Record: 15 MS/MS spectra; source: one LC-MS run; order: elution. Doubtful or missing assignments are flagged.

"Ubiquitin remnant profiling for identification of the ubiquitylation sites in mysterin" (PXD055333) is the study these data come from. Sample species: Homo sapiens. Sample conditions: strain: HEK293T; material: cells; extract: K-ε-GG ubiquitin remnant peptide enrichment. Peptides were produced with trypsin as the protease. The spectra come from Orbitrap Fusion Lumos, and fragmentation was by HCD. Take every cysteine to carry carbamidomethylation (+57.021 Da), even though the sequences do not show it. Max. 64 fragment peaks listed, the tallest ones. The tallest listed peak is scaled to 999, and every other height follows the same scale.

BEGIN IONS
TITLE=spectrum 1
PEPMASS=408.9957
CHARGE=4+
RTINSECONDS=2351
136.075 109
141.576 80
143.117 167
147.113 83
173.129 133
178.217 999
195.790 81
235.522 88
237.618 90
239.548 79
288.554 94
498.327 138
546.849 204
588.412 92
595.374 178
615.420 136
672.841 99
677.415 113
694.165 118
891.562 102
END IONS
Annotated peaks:
a2 143.117
y1 147.113
y8²⁺ 498.327
y9²⁺ 546.849
y10²⁺ 595.374
Peptide matches: {"AVLCPPPVKK(+114.04)PGKK": "weak, 40%", "AVLCPPPVK(+114.04)KPGKK": "very weak, 25%", "AVLCPPPVKKPGK(+114.04)K": "very weak, 20%"}
Same sequence; the site is what is uncertain.
Observed mass: 1631.954 Da

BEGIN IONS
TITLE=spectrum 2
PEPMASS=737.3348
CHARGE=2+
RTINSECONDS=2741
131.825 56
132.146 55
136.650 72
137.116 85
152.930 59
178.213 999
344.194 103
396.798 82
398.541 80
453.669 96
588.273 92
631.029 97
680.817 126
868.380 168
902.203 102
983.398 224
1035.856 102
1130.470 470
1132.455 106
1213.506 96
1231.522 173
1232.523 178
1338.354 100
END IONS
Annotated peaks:
b2 344.194
b4-H2O 588.273
y7 868.380
y8 983.398
y9 1130.470
y10-H2O 1213.506
y10 1231.522
y10 iso1 1232.523
Peptide matches: {"K(+114.04)TFDSENDTFR": "strong, 90%"}
Observed mass: 1472.655 Da

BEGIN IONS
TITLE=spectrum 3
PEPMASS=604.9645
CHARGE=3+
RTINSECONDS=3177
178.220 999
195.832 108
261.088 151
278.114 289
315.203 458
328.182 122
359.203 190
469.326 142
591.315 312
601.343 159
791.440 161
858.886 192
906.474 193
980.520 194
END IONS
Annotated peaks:
b2-NH3 261.088
b2 278.114
y3 315.203
y5 591.315
y7 791.440
y8 906.474
Peptide matches: {"YNSQTAK(+114.04)DSIFEPAK": "strong, 90%"}
Observed mass: 1811.872 Da

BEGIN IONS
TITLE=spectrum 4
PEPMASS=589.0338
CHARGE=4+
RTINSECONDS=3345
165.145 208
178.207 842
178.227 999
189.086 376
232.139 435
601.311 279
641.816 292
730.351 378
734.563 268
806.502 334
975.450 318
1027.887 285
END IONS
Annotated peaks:
b2 189.086
y5 601.311
y11²⁺ 641.816
y6 730.351
y8 975.450
Peptide matches: {"TSEATK(+114.04)MHAPPINMESVHMK": "strong, 90%"}
Observed mass: 2352.106 Da

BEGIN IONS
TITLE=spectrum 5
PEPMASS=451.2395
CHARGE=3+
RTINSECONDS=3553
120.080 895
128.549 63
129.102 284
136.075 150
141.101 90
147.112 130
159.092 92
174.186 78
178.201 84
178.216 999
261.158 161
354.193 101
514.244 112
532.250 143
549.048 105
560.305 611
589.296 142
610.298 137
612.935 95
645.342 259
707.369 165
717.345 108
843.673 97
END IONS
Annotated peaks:
imm F 120.080
y1-H2O 129.102
y1 147.112
y2 261.158
y6²⁺ 354.193
b4-H2O 514.244
b4 532.250
y5 560.305
b5 645.342
y6 707.369
Peptide matches: {"K(+114.04)MGTLFGELNK": "very strong, 99%"}
Observed mass: 1350.697 Da

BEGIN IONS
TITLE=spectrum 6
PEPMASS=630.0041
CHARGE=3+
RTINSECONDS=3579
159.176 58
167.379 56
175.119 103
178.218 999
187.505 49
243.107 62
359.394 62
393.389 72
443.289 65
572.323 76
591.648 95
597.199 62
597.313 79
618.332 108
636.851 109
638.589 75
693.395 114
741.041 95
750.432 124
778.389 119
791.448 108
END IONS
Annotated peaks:
y1 175.119
b2 243.107
y6²⁺ 443.289
y8²⁺ 572.323
y9²⁺ 636.851
y10²⁺ 693.395
Peptide matches: {"NQM(+15.99)LIEEEVQK(+114.04)LKR": "weak, 55%", "NQM(+15.99)LIEEEVQKLK(+114.04)R": "very weak, 35%"}
Same sequence; the site is what is uncertain.
Observed mass: 1886.990 Da

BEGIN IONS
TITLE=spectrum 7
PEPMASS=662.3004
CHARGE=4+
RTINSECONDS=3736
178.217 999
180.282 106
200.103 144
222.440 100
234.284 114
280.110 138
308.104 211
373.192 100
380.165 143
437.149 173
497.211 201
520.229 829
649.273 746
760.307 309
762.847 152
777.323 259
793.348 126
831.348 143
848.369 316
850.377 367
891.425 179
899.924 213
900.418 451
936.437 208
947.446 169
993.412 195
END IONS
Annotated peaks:
int. QA 200.103
a2 280.110
b2 308.104
y6-H2O²⁺ 380.165
b3 437.149
b7²⁺ 497.211
y4 520.229
y5 649.273
y6-NH3 760.307
y6 777.323
y7-NH3 831.348
y7 848.369
b14²⁺ 850.377
b15²⁺ 899.924
b15²⁺ iso1 900.418
y8 947.446
b7 993.412
Peptide matches: {"CFEK(+114.04)NEAIQAAHDAVAQEGQCR": "strong, 90%"}
Observed mass: 2645.172 Da

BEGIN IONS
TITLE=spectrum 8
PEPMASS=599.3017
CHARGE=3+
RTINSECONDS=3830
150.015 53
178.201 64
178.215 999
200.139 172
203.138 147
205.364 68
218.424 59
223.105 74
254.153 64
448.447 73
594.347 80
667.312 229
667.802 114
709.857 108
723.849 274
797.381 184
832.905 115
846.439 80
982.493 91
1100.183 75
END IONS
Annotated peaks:
y2 203.138
b10²⁺ 667.312
b11²⁺ 723.849
b12²⁺ 797.381
b13²⁺ 832.905
Peptide matches: {"KK(+114.04)TQEKDDDMLFAL": "very weak, 35%", "KKTQEK(+114.04)DDDMLFAL": "very weak, 30%", "K(+114.04)KTQEKDDDMLFAL": "very weak, 25%"}
Same sequence; the site is what is uncertain.
Observed mass: 1794.883 Da

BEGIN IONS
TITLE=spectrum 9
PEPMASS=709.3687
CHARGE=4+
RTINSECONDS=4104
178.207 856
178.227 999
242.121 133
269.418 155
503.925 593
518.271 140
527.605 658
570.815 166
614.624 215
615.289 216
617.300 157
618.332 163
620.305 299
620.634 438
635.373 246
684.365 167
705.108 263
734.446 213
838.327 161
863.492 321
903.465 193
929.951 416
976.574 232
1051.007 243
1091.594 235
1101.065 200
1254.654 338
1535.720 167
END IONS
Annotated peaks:
b12³⁺ 503.925
b13³⁺ 527.605
b15³⁺ 620.305
b15³⁺ iso1 620.634
y5 635.373
parent-NH3⁴⁺ 705.108
y6 734.446
y7 863.492
b15²⁺ 929.951
y8 976.574
b17²⁺ 1051.007
y9 1091.594
y10 1254.654
Peptide matches: {"K(+114.04)YVKNTHATTHNAYDLEVIDIFK": "weak, 50%", "KYVK(+114.04)NTHATTHNAYDLEVIDIFK": "very weak, 35%"}
Same sequence; the site is what is uncertain.
Observed mass: 2833.446 Da

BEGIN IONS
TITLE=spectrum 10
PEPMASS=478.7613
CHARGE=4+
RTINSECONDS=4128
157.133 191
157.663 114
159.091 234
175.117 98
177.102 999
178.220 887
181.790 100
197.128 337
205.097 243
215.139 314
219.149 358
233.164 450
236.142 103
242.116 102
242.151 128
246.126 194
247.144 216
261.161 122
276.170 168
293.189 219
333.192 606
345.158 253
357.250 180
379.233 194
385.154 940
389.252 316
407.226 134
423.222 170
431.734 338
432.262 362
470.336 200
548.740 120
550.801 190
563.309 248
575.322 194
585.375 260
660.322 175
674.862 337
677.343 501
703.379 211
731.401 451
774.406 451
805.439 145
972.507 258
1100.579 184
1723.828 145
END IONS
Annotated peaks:
a2 177.102
b2 205.097
a3 276.170
y4²⁺ 293.189
y2 389.252
y8²⁺ 550.801
y4 585.375
y10²⁺ 674.862
y11²⁺ 731.401
y7 972.507
y8 1100.579
Peptide matches: {"GFVFITFKEEEPVK(+114.04)K": "strong, 85%", "GFVFITFKEEEPVKK(+114.04)": "very weak, 10%"}
Same sequence; the site is what is uncertain.
Observed mass: 1911.016 Da

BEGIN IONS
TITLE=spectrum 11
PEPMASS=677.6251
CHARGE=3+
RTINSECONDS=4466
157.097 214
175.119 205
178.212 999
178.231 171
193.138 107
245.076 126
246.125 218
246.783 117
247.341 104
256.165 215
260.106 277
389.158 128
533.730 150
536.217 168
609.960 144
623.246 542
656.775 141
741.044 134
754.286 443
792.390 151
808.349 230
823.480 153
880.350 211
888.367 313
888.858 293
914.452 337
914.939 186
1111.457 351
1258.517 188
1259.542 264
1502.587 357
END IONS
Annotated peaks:
b2 157.097
y1 175.119
int. DE 245.076
b3 256.165
int. VC 260.106
y4 536.217
y5 623.246
y6 754.286
y12²⁺ 808.349
y13²⁺ 888.367
y8 1111.457
y9 1258.517
y11 1502.587
Peptide matches: {"GVVCIDEFDK(+114.04)MSDMDR": "very strong, 99%"}
Observed mass: 2029.853 Da

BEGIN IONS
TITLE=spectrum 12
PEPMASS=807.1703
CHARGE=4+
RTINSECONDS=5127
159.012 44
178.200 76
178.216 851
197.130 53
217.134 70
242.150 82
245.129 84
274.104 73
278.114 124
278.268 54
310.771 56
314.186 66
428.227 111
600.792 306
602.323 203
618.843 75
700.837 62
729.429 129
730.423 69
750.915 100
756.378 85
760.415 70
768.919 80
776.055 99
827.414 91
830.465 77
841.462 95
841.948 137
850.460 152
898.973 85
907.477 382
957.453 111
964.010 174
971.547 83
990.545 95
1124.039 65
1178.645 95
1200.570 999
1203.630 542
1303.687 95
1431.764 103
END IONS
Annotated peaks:
int. PV 197.130
int. PF-CO 217.134
int. PF 245.129
int. YN 278.114
b2 314.186
b3 428.227
y10²⁺ 600.792
y6 756.378
b14-NH3²⁺ 760.415
b14²⁺ 768.919
y7 827.414
b15-H2O²⁺ 841.462
b15-NH3²⁺ 841.948
b15²⁺ 850.460
b16-NH3²⁺ 898.973
b16²⁺ 907.477
b17²⁺ 964.010
b10 1178.645
y10 1200.570
Peptide matches: {"AK(+114.04)NPTDKPVIGISTYNIVPFEAGQYFNK": "strong, 85%"}
Observed mass: 3224.652 Da

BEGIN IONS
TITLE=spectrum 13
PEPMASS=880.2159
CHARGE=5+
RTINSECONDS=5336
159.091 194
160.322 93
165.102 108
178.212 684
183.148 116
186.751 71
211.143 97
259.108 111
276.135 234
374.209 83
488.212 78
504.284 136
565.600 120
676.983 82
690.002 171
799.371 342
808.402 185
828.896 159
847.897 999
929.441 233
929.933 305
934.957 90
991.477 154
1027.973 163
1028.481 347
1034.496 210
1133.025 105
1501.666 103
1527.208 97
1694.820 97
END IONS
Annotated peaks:
imm W 159.091
int. PL-CO 183.148
int. PL 211.143
b2-NH3 259.108
b2 276.135
int. PLY 374.209
y4 504.284
y15³⁺ 565.600
y18³⁺ 690.002
y14²⁺ 799.371
y15²⁺ 847.897
y18²⁺ 1034.496
Peptide matches: {"FQPLTLEQHK(+114.04)GFMMEPDWPLYPPPSHACEDSLPPYK": "weak, 60%"}
Observed mass: 4396.043 Da

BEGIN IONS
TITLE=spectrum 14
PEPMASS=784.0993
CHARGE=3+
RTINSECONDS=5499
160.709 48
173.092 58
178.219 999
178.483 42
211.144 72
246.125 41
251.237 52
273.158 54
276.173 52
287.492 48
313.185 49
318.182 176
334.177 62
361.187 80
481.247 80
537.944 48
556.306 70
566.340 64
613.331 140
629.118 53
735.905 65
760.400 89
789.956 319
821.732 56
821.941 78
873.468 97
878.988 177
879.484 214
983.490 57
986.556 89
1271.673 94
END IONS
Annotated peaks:
y2 173.092
b3 318.182
b4 481.247
y16-NH3²⁺ 821.941
y17²⁺ 878.988
y17²⁺ iso1 879.484
y13 1271.673
Peptide matches: {"FGLYLPLFKPSVSTSK(+114.04)AIGGGP": "weak, 55%", "FGLYLPLFK(+114.04)PSVSTSKAIGGGP": "very weak, 5%"}
Same sequence; the site is what is uncertain.
Observed mass: 2349.276 Da

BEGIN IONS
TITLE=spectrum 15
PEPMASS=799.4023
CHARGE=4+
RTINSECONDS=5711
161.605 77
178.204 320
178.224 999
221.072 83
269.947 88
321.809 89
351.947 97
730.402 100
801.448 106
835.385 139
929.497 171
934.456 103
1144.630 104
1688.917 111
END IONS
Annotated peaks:
y7 730.402
y8 801.448
b8 835.385
y9 929.497
b9 934.456
Peptide matches: {"SPASDTYIVFGEAK(+114.04)IEDLSQQAQLAAAEK": "weak, 60%"}
Observed mass: 3193.580 Da